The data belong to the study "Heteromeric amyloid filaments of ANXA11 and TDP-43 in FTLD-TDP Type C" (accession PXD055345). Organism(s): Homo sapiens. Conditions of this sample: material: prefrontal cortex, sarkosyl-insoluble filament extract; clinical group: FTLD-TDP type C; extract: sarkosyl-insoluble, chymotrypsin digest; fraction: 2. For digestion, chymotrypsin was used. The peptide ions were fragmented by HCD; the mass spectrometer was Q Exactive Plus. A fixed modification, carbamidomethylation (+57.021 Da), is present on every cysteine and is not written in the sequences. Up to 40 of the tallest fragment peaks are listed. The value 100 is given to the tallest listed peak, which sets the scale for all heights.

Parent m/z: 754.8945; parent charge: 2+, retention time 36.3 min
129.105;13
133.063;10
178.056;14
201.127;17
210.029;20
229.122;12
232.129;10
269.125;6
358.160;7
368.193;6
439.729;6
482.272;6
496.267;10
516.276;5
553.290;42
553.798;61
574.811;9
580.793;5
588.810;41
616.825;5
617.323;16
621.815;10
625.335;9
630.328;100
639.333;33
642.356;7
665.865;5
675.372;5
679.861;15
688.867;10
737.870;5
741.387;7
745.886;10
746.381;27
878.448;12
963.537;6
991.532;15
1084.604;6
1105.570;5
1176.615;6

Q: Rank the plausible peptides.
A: VEELNRHLNATVN
Estimated probability: 0.99

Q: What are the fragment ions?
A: y2 at 232.129 | b3 at 358.160 | b6 at 741.387 | b7 at 878.448 | b7++ at 439.729 | b8 at 991.532 | b8++ at 496.267 | b9 at 1105.570 | b9++ at 553.290 | b10 at 1176.615 | b10++ at 588.810 | b11++ at 639.333 | b12++ at 688.867 | b11-H2O++ at 630.328 | b12-H2O++ at 679.861 | a8 at 963.537 | parent-H2O++ at 745.886 | parent-NH3++ at 746.381

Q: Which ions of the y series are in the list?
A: y2.

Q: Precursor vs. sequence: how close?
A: Calculated m/z 754.8944 implies an error of +0.1 ppm.

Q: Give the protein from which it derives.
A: Protein RUFY3 (RUFY3, Q7L099), residues 267 to 279.